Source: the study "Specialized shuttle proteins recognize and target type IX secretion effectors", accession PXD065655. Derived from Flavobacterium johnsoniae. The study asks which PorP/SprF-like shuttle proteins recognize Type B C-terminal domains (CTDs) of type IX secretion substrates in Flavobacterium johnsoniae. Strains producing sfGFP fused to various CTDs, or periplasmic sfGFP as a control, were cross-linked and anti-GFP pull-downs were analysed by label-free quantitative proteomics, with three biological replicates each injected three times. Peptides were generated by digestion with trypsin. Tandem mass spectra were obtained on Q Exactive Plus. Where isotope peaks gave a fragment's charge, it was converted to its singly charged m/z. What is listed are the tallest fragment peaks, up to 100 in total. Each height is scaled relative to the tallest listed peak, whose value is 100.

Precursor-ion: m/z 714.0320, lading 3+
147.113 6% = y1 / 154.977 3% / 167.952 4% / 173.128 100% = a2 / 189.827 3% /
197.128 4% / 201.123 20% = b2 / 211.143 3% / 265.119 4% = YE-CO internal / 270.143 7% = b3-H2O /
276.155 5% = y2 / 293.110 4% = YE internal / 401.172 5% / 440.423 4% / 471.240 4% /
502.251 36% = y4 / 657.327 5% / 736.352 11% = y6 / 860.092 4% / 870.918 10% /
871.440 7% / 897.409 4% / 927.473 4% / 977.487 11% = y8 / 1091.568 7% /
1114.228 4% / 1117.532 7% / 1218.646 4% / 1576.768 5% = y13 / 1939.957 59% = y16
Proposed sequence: TVSLYENDKLIQSFPEEK
Probability: 90%
Chemical formula: C96H150N22O33; Matched intensity: 76%; From protein: beta-N-acetylhexosaminidase (SAMN05444388_102368, A0A1M5J3F4); Position in protein: 643-660; Taxon: Flavobacterium johnsoniae; Order taken from the database: T1-V2, S3-Y5, E6-L10, I11-Q12, S13-F14, P15-E16